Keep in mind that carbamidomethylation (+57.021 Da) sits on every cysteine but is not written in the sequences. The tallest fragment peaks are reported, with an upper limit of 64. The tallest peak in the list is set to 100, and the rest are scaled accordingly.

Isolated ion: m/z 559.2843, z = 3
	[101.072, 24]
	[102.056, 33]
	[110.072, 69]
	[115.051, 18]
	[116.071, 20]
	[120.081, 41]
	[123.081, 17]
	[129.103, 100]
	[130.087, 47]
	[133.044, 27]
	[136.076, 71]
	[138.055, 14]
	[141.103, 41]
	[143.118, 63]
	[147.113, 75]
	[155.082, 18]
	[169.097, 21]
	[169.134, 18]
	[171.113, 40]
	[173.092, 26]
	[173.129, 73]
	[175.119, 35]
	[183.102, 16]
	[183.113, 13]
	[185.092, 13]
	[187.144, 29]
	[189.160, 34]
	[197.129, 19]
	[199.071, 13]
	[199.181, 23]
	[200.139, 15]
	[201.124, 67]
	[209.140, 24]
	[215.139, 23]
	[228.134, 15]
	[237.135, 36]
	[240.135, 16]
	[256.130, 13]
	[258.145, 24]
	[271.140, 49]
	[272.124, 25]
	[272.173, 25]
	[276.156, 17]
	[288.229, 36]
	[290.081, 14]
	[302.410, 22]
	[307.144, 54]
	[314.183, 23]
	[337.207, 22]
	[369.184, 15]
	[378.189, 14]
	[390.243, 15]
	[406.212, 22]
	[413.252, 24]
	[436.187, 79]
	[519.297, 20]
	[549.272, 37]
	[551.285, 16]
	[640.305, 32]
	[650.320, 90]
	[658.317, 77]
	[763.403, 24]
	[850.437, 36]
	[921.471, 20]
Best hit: AK[GG]AESGPASLTICEK, probability 99%
Molecular formula: C69H118N20O26S; Monoisotopic mass: 1674.8247 Da; Matched intensity: 37%; Bonds covered: 10 of 14; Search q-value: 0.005; Observed mass: 1674.831 Da; Order not fixed by the main ion series: A1-K2, A3-G6
Fragment ions: 147.113: y1 +K; 276.156: y2 +E; 436.187: y3 +C; 549.272: y4 +I; 650.320: y5 +T; 763.403: y6 +L; 850.437: y7 +S; 921.471: y8 +A; 314.183: b2 +AK[GG]; 658.317: b6; 378.189: b7^2 +P; 129.103: y1-H2O; 130.087: y1-NH3; 258.145: y2-H2O; 640.305: b6-H2O; 369.184: b7-H2O^2; 256.130: PAS internal; 102.056: immonium E; 133.044: immonium C(cam)

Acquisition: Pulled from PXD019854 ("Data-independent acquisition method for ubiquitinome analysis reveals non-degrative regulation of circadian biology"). The specimen is from Homo sapiens. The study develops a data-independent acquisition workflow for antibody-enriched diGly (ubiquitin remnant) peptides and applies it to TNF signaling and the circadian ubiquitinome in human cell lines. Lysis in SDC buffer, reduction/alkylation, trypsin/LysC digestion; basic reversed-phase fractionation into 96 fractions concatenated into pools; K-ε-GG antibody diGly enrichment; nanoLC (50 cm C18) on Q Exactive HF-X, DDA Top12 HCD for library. Sample conditions: strain: U2OS; material: cells; treatment: MG132 (proteasome inhibitor); dose: 10 µM; time: 4 h; medium: DMEM with 10% fetal bovine serum; extract: diGly (K-ε-GG) antibody enrichment; fraction: pool P1. Peptides were produced with trypsin as the protease. Fragmented by HCD.